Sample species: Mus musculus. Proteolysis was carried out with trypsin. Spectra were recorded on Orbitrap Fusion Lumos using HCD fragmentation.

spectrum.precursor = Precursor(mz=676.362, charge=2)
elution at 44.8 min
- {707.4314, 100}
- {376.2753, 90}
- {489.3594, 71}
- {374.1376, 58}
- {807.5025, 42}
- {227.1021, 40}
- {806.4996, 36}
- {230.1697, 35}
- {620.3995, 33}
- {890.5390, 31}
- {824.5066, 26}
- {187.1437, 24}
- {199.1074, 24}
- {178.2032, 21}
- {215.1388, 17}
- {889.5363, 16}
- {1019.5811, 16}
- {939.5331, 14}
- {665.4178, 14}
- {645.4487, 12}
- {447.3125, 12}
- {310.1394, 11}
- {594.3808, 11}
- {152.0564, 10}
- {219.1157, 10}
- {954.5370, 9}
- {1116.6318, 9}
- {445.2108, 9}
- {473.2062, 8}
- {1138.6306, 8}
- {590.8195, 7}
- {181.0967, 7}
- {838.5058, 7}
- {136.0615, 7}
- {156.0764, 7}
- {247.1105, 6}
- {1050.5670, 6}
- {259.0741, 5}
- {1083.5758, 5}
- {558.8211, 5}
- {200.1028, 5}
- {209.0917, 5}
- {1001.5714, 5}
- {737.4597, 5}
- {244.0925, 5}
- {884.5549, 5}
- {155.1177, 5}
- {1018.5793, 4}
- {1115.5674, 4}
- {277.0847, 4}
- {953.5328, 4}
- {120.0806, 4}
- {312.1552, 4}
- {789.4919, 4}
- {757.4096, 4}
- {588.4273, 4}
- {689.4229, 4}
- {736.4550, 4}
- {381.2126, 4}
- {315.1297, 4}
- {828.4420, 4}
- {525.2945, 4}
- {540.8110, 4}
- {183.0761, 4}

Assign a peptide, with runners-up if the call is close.
ATPEM(+15.99)VSMLK(+229.16)
Posterior probability: 0.99

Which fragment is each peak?
- whole tag, 230.1697
- int(PEM(+15.99)), 374.1376
- y1, 376.2753
- int(PEM(+15.99)V), 473.2062
- y2, 489.3594
- y3, 620.3995
- y4-H2O, 689.4229
- y4, 707.4314
- y5, 806.4996
- y6-CH4SO, 889.5363
- y6, 953.5328
- y7-CH4SO, 1018.5793

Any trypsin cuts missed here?
It has none.